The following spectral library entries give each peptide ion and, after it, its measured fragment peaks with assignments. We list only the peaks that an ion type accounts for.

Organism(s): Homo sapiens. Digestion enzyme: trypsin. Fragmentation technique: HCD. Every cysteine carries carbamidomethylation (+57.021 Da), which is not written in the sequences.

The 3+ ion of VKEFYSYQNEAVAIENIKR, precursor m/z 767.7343
120.081 10 immonium F
136.076 74 immonium Y
143.118 9 int. AV-CO
171.113 15 int. AV
175.119 61 y(1)
201.087 8 int. EA
216.098 11 int. NE-CO
223.108 19 int. YS-CO
226.082 14 int. NE-H2O
228.170 31 b(2)
243.109 11 int. QN
244.093 26 int. NE
249.123 14 int. EF-CO
251.103 15 int. YS
277.118 16 int. EF
283.144 12 int. FY-CO
292.129 16 int. YQ
303.213 20 y(2)
311.140 11 int. FY
315.130 17 int. NEA
330.195 7 y(5)^2+
339.203 8 b(3)-H2O
357.178 8 int. IEN
357.213 23 b(3)
372.153 8 int. QNE
379.161 15 int. SYQ
386.737 13 y(6)^2+
398.173 7 int. FYS
405.214 9 int. KEF
416.300 9 y(3)
422.256 20 y(7)^2+
440.181 14 int. EFY
443.192 6 int. QNEA
471.793 8 y(8)^2+
504.280 13 b(4)
513.317 8 y(4)-NH3
530.341 62 y(4)
644.801 6 b(10)^2+
659.383 94 y(5)
667.344 20 b(5)
772.467 100 y(6)
917.442 17 b(7)
Reliability: 99%

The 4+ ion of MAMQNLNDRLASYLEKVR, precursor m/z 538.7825
136.076 36 immonium Y
175.090 100 a(2)
175.119 24 y(1)
200.139 8 int. NL-CO
203.085 45 b(2)
223.108 4 int. SY-CO
228.134 2 int. NL
243.109 6 int. QN
251.102 2 int. SY
257.161 5 y(2)-NH3
260.106 20 int. MQ
274.187 9 y(2)
322.708 7 y(5)^2+
331.143 4 int. AMQ
334.125 4 b(3)
356.193 2 int. QNL
374.149 6 int. MQN
385.256 4 y(3)-NH3
386.177 2 int. NDR
402.282 29 y(3)
404.239 4 y(6)^2+
447.755 3 y(7)^2+
513.314 4 y(4)-H2O
514.295 3 y(4)-NH3
531.324 47 y(4)
564.312 2 y(14)^3+
617.866 16 y(10)^2+
627.380 2 y(5)-NH3
644.408 28 y(5)
675.380 7 y(11)^2+
723.889 5 y(12)-NH3^2+
732.401 31 y(12)^2+
788.943 24 y(13)^2+
807.472 10 y(6)
836.958 2 y(14)-H2O^2+
837.458 10 y(14)-NH3^2+
845.965 65 y(14)^2+
894.504 19 y(7)
900.987 4 y(15)-H2O^2+
901.482 34 y(15)-NH3^2+
909.994 37 y(15)^2+
965.541 9 y(8)
975.511 2 y(16)^2+
1078.625 4 y(9)
Reliability: 99%

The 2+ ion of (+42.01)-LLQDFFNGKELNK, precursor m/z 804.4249
101.071 15 immonium Q
120.082 17 immonium F
128.107 100 a(1)
129.103 16 y(1)-H2O
130.087 13 y(1)-NH3
147.113 25 y(1)
241.191 94 a(2)
244.131 9 y(2)-NH3
251.174 29 b(2)-H2O
261.156 22 y(2)
269.186 36 b(2)
315.171 14 int. GKE
374.246 13 y(3)
397.252 21 b(3)
503.289 13 y(4)
512.270 24 b(4)
661.343 7 y(11)-H2O^2+
661.838 13 y(11)-NH3^2+
670.352 19 y(11)^2+
726.895 17 y(12)^2+
795.423 27 prec-H2O^2+
802.442 24 y(7)
949.519 29 y(8)
1347.708 7 b(11)
Reliability: 99%